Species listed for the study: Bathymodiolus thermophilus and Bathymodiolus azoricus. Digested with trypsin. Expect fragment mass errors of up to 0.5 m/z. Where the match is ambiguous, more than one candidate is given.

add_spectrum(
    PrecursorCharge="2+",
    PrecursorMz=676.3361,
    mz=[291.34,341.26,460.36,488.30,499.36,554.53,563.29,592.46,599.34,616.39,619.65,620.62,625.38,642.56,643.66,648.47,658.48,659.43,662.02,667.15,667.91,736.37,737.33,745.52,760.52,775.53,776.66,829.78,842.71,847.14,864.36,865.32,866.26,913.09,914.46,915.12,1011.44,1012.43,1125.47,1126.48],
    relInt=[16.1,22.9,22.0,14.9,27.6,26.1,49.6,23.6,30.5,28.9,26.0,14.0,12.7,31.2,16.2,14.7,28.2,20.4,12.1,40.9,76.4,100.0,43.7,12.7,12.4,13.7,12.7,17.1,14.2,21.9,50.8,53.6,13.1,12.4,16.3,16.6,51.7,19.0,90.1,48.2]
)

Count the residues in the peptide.
12 residues in total.

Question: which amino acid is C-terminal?
The residue is lysine (K).

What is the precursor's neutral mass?
The calculation (m/z − 1.00728) × 2 returns 1350.658 Da.

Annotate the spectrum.
- 291.34: y3
- 341.26: b3
- 460.36: a4
- 488.30: b4
- 563.29: y10²⁺
- 599.34: b5-NH3
- 616.39: b5
- 667.15: precursor-H2O²⁺
- 736.37: y7
- 737.33: y7+i
- 760.52: b7
- 864.36: y8
- 1011.44: y9
- 1012.43: y9+i
- 1125.47: y10
- 1126.48: y10+i

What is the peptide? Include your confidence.
ILNFQGSWDGSK
Certainty: 0.99
Not ruled out: none

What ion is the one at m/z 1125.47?
m/z 1125.47, ion y10, the last 10 residues (NFQGSWDGSK), charge 1+.

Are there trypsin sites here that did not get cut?
No, none.

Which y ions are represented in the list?
y3, y7, y8, y9 and y10.

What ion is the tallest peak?
The ion y7 accounts for m/z 736.37: the last 7 residues (GSWDGSK), charge 1+.